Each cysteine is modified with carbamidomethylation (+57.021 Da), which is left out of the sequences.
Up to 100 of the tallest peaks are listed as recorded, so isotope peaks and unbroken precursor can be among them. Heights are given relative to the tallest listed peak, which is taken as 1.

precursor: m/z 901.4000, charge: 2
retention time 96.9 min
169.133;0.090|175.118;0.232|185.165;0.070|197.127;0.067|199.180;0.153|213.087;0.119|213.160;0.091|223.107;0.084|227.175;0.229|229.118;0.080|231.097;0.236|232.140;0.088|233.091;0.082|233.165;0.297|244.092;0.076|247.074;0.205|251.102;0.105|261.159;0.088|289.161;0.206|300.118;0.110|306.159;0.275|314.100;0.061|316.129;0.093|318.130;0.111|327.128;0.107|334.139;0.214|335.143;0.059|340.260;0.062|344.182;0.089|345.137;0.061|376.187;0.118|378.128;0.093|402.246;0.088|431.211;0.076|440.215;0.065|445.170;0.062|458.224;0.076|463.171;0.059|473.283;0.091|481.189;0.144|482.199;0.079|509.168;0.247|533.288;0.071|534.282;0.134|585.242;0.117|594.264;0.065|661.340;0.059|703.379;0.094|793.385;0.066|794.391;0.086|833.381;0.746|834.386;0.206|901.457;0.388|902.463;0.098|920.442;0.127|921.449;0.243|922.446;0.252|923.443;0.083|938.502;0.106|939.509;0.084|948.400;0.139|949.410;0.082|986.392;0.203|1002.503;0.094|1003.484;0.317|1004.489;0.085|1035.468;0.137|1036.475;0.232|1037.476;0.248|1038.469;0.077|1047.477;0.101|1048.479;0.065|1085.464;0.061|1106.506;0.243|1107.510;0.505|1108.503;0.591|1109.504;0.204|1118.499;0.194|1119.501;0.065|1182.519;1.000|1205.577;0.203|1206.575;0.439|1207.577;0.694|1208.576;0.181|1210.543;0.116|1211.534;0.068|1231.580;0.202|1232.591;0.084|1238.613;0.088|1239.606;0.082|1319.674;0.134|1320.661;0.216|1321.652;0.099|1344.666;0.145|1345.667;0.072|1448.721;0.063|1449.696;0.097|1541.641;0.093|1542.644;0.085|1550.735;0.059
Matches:
1. FIDSEYVDPSDLDMR (99%)
PTMs: none
Elemental formula: C78H116N18O29S
Theoretical neutral mass: 1800.7876 Da
Share of listed intensity explained: 17%
Cleavages seen: 8 of 14
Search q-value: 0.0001
Source protein: DUF1254 domain-containing protein (Rmet_4999, Q1LDB5)
Protein's organism: Cupriavidus metallidurans
Precursor neutral mass: 1800.785 Da
What each peak is: 175.118: y1; 306.159: y2; 833.381: y7; 948.400: y8; 1047.477: y9; 1210.543: y10; 1541.641: y13; 261.159: b2; 376.187: b3; 233.165: a2; 834.386: y7 isotope; 949.410: y8 isotope; 1048.479: y9 isotope; 1542.644: y13 isotope
Another precursor seems to contribute: YSTEIVADQMQMLGGR (2+, m/z 899.93): 232.140: y2; 251.102: b2; 289.161: y3; 402.246: y4; 481.189: b4; 533.288: y5; 661.340: y6; 920.442: y8; 1035.468: y9; 1106.506: y10; 1205.577: y11

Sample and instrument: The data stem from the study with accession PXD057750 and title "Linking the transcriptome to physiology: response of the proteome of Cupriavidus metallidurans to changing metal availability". The sample derives from Cupriavidus metallidurans CH34. Sample details: medium: Tris-buffered mineral salt medium with sodium gluconate. Digestion enzyme: trypsin. Fragmentation by HCD; spectra measured on Orbitrap Exploris 480.